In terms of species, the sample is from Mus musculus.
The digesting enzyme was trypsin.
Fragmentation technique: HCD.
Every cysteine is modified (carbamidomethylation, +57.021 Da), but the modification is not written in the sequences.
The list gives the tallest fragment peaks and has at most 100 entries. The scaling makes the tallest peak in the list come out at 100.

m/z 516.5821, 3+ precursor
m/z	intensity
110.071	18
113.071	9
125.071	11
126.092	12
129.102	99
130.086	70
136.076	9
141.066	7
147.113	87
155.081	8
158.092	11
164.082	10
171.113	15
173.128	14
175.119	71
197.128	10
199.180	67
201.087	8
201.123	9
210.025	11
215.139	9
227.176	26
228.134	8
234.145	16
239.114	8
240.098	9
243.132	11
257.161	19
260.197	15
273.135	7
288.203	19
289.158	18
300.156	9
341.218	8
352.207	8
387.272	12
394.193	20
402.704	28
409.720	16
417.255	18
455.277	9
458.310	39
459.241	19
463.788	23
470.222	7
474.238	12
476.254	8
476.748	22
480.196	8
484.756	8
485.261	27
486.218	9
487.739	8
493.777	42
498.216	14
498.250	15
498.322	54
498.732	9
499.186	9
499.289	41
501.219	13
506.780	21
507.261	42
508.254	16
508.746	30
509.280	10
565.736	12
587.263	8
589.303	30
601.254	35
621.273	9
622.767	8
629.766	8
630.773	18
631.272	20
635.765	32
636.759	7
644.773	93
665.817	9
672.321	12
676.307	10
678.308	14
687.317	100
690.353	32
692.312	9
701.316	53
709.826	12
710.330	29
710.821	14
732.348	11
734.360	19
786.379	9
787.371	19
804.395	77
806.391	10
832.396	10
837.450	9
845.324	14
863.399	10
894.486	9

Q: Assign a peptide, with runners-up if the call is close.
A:
1. AEREDEDREASLK 0.99

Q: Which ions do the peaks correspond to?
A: 129.10 = y1-H2O | 130.09 = y1-NH3 | 147.11 = y1 | 201.09 = b2 | 201.12 = y4-NH3(2+) | 260.20 = y2 | 352.21 = y6(2+) | 409.72 = y7(2+) | 474.24 = y8(2+) | 501.22 = b8(2+) | 565.74 = b9(2+) | 587.26 = y10-H2O(2+) | 601.25 = b5 | 635.77 = b11-H2O(2+) | 644.77 = b11(2+) | 665.82 = y11-NH3(2+) | 692.31 = b12-H2O(2+) | 701.32 = b12(2+) | 845.32 = b7

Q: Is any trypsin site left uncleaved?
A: After R3 and R8; 2 in total.

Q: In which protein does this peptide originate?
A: Kinesin family member 13B (Kif13b, A0A286YCV9), residues 551 to 563.

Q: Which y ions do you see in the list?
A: y1, y2, y6, y7 and y8.

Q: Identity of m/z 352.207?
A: What appears at m/z 352.207 is y6(2+), namely the last 6 residues (REASLK), charge 2+.